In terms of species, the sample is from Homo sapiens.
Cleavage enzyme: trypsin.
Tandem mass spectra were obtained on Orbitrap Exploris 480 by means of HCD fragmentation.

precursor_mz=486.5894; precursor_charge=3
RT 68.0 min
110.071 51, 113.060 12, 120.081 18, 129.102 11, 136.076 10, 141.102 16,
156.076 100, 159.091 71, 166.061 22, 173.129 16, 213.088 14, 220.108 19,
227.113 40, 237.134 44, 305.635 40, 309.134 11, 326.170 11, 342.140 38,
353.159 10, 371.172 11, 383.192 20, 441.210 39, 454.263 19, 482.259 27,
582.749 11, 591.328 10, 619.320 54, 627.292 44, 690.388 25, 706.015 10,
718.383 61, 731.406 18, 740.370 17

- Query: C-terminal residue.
  Histidine (H)

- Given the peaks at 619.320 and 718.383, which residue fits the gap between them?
  The residue matching the gap of 99.063 is valine (V), residue mass 99.068.

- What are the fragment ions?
  y1: 156.076
y2: 227.113
y3: 342.140
y4: 441.210
y5: 627.292
y6: 740.370
b2: 237.134
b6: 619.320
b7: 718.383
a7: 690.388
int PD: 213.088
int PDL: 326.170
int PDLG: 383.192
int PDLGV: 482.259
immonium H: 110.071
immonium W: 159.091

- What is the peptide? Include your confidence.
  VHPDLGVIWVDAH
Estimated confidence: 0.99

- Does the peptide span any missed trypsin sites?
  No missed sites.